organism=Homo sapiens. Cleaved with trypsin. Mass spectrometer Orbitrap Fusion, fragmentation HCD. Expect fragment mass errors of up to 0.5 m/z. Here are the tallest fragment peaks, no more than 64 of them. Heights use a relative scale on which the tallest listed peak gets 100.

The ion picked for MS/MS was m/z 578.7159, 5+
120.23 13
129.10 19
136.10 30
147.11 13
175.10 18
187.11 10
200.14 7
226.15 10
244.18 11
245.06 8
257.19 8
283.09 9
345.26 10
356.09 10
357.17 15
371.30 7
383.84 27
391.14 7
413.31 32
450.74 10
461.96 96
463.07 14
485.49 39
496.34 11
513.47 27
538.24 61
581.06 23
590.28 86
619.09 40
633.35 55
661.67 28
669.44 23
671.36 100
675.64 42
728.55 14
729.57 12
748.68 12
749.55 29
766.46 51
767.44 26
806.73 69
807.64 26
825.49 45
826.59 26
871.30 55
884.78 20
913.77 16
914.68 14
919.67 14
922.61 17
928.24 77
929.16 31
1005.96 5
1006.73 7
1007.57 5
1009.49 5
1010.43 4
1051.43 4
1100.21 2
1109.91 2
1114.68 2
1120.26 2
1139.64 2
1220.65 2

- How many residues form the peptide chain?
  Residues: 25.

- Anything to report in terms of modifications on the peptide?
  Negative.

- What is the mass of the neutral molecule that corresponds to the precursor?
  The value is 2888.543 Da, the product of (m/z − 1.00728) and 5.

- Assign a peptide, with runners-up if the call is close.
  RVSFGGHLRPELFDENLPPNTPLKR
Est. probability: 0.99
Not ruled out: none

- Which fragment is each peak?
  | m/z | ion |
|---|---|
| 461.96 | y(8) 2+ |
| 928.24 | b(16) 2+ |
| 806.73 | b(14) 2+ |
| 538.24 | b(14) 3+ |
| 871.30 | b(15) 2+ |
| 825.49 | y(7) |
| 675.64 | b(12) 2+ |
| 619.09 | b(11) 2+ or b(16) 3+ |
| 413.31 | y(7) 2+ |
| 513.47 | y(4) |
| 826.59 | y(7) 13C |
| 581.06 | b(15) 3+ |
| 175.10 | y(1) |
| 922.61 | y(8) |
| 728.55 | y(6) |
| 120.23 | imm(F) |
| 496.34 | y(4)-NH3 |
| 450.74 | b(12) 3+ |
| 257.19 | y(4) 2+ |
| 371.30 | b(7) 2+ |
| 1009.49 | y(17)-H2O 2+ |

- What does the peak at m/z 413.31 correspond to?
  At m/z 413.31 the ion is y(7) 2+, which denotes the last 7 residues (PNTPLKR), charge 2+.

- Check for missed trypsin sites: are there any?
  No cut occurred after R1 and K24, so the count is 2.

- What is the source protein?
  Proliferation marker protein Ki-67 (MKI67, P46013), residues 505 to 529.